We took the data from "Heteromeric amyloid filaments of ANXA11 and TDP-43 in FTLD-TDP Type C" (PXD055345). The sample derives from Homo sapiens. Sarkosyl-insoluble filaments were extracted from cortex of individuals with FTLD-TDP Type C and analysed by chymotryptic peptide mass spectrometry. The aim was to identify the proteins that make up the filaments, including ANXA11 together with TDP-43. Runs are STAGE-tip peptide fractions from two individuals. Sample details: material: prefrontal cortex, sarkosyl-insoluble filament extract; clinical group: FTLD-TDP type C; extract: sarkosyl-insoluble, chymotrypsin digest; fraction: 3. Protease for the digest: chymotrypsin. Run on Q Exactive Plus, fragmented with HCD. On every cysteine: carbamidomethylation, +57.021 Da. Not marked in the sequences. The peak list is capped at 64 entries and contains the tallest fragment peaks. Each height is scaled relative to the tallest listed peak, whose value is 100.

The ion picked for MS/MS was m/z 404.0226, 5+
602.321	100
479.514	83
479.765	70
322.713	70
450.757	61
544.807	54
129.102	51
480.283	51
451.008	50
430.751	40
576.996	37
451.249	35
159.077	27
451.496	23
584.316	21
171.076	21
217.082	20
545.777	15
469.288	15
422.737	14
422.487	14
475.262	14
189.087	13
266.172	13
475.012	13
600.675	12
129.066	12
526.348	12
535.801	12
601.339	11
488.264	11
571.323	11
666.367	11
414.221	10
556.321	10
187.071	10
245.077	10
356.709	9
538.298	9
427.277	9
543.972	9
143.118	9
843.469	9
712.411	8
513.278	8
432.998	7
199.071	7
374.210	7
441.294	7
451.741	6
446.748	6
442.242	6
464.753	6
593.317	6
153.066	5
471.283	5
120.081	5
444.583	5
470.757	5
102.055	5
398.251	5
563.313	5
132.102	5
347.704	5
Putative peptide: TDAVRAAKDEVSESRRLL - 0.99
Mods: none
Chemical formula: C83H146N28O30
Mass error: +0.3 ppm
Matched intensity: 40%
Source protein: Neurofilament light polypeptide (NEFL, P07196)
Taxon: Homo sapiens
Peak labels: imm. E 102.055, y(1) 132.102, a(2) 189.087, b(2)-H2O 199.071, b(2) 217.082, y(5)++ 322.713, internal AVRA 398.251, internal RAAK 427.277, y(7)++ 430.751, internal DAVR 442.242, y(11)+++ 444.583, y(8)-H2O++ 471.283, y(8)++ 480.283, y(9)-H2O++ 535.801, y(14)+++ 543.972, y(9)++ 544.807, y(15)+++ 576.996, y(10)-H2O++ 593.317, y(16)+++ 600.675, y(10)++ 602.321, y(11)++ 666.367, y(7)-NH3 843.469